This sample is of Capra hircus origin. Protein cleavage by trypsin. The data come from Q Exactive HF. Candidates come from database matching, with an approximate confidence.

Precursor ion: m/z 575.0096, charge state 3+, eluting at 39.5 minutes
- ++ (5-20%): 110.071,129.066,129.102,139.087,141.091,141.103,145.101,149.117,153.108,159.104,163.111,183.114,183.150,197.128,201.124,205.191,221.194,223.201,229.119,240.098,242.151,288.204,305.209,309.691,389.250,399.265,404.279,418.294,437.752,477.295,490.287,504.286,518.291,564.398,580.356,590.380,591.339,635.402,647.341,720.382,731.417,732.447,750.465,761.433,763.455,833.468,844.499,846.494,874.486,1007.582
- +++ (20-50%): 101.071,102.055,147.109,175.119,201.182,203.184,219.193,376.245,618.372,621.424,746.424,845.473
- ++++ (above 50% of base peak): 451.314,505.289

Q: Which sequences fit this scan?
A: (+304.21)-AELQQVEGLK(+304.21)
Reliability: 99%

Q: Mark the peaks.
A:
* 101.07 = immonium Q
* 102.06 = immonium E
* 305.21 = cleaved tag
* 376.25 = b1
* 451.31 = y1
* 477.30 = a2
* 505.29 = b2
* 564.40 = y2
* 590.38 = a3
* 618.37 = b3
* 621.42 = y3
* 732.45 = y4-18
* 746.42 = b4
* 750.47 = y4
* 846.49 = a5
* 874.49 = b5

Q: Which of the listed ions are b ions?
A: b1, b2, b3, b4 and b5.